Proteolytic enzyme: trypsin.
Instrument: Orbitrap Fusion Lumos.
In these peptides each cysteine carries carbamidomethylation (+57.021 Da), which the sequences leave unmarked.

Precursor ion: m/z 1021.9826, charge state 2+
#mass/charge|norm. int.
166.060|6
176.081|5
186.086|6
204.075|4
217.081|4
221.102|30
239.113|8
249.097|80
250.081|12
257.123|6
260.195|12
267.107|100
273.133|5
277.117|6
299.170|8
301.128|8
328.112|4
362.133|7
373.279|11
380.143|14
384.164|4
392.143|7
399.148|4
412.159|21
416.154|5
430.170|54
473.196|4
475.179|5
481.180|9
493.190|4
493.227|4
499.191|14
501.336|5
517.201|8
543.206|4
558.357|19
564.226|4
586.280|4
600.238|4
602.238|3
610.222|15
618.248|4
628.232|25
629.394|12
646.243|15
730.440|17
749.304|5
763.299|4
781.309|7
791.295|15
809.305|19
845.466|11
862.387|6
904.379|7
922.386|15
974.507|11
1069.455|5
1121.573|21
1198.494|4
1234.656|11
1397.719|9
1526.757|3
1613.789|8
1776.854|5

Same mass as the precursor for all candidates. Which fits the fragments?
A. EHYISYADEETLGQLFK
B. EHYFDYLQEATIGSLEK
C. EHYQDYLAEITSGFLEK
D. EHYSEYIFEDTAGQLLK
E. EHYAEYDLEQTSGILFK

The answer is D. Counting the matched b and y ions gives 4 for A, 4 for B, 4 for C, 22 for D and 4 for E.

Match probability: 0.99
Peaks accounted for: {"internal GQ": 186.086, "internal SE": 217.081, "a2": 239.113, "b2-H2O": 249.097, "internal AGQ": 257.123, "y2": 260.195, "b2": 267.107, "internal HY-CO": 273.133, "internal FE": 277.117, "internal GQL": 299.170, "internal HY": 301.128, "internal YSE-H2O": 362.133, "y3": 373.279, "internal YSE": 380.143, "internal FED": 392.143, "b3-H2O": 412.159, "b3": 430.170, "internal FEDT": 493.190, "internal SEYI": 493.227, "b4-H2O": 499.191, "y4": 501.336, "b4": 517.201, "internal YSEY": 543.206, "y5": 558.357, "a5": 618.248, "b5-H2O": 628.232, "y6": 629.394, "b5": 646.243, "y7": 730.440, "a6": 781.309, "b6-H2O": 791.295, "b6": 809.305, "y8": 845.466, "b7-H2O": 904.379, "b7": 922.386, "y9": 974.507, "b8": 1069.455, "y10": 1121.573, "b9": 1198.494, "y11": 1234.656, "y12": 1397.719, "y13": 1526.757, "y14": 1613.789, "y15": 1776.854}